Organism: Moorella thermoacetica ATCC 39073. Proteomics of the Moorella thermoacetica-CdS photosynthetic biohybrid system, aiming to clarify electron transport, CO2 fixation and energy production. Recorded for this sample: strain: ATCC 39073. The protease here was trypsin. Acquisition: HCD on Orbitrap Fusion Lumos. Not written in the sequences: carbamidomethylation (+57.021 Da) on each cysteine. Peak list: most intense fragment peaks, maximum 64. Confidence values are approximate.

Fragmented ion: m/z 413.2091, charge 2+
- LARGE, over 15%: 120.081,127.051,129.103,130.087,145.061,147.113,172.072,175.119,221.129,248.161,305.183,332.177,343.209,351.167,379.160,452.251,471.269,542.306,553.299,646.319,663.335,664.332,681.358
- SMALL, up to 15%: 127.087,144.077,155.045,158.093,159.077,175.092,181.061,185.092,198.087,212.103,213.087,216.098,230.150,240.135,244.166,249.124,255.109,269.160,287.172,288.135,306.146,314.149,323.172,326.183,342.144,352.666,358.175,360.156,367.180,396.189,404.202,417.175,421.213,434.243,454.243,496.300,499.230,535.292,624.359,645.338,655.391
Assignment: GSQTFGTK
Confidence in the match: very high
Chemical formula: C35H56N10O13 | Intensity explained: 62% | Bonds covered: 6 of 7
Peak assignments: imm. F at 120.081, b2-18 at 127.051, y1-18 at 129.103, y1-17 at 130.087, b2 at 145.061, y1 at 147.113, internal GT at 159.077, internal SQ-18 at 198.087, internal SQ at 216.098, internal TF-28 at 221.129, y2-18 at 230.150, y2 at 248.161, internal TF at 249.124, b3-18 at 255.109, y3-18 at 287.172, internal TFG-18 at 288.135, y3 at 305.183, internal TFG at 306.146, y6-18^2 at 332.177, precursor-18^2 at 404.202, y4-18 at 434.243, y4 at 452.251, y5-18 at 535.292, y5 at 553.299, y6-17 at 664.332, y6 at 681.358
Another precursor seems to contribute: GNIAQPAR/2 at m/z 413.73, with b2 at 172.072, y1 at 175.119, y3 at 343.209, y4 at 471.269, y5 at 542.306, y6 at 655.391